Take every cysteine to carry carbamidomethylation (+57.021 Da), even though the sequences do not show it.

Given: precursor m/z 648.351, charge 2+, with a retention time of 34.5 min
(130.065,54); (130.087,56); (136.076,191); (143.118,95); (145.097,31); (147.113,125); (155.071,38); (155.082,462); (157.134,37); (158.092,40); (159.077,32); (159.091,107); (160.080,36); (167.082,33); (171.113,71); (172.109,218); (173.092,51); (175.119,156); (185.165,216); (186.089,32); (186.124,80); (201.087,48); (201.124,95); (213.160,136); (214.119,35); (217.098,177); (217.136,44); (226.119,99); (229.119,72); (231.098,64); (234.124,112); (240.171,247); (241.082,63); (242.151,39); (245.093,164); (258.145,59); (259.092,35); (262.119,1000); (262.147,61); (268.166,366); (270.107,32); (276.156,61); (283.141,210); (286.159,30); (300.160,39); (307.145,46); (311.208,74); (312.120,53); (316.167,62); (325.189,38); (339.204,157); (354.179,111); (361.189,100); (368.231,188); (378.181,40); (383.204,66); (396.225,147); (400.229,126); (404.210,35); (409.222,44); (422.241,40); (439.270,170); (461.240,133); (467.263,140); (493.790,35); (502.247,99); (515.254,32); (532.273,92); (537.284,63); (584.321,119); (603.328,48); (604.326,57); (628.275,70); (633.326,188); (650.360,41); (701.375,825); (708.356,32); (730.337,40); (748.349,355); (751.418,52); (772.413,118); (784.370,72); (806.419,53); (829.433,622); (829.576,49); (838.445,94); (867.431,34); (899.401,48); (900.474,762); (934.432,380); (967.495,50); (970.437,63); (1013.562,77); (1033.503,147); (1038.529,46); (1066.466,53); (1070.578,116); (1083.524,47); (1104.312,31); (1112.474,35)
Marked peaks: 175.119 = y1 +R; 262.147 = y2 +S; 701.375 = y6; 772.413 = y7 +A; 829.433 = y8 +G; 339.204 = b4; 467.263 = b5 +Q; 158.092 = y1-NH3; 311.208 = a4; 439.270 = a5
Matches:
1. AAPVQGADPARSR (high)
Mods: none
Calculated mass: 1294.6742 Da
Explained intensity: 19%
Cleavages seen: 6 of 12
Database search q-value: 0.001
Protein match: Uncharacterized protein (Fgfbp3, Q9CST8)
Protein positions: 131-143
Taxon: Mus musculus
Measured neutral mass: 1294.687 Da
Stretches of unproven order: A1-V4, D8-R11
Another precursor seems to contribute: FNVWDTAGQEK [z=2] - 147.113 = y1; 262.119 = b2; 276.156 = y2; 361.189 = b3; 461.240 = y4; 532.273 = y5; 633.326 = y6; 748.349 = y7; 934.432 = y8; 1033.503 = y9

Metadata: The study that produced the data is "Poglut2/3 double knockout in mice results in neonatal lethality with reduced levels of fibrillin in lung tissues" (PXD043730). The sample derives from Mus musculus. Digestion enzyme: trypsin. Fragment spectra were generated by HCD and measured on Q Exactive.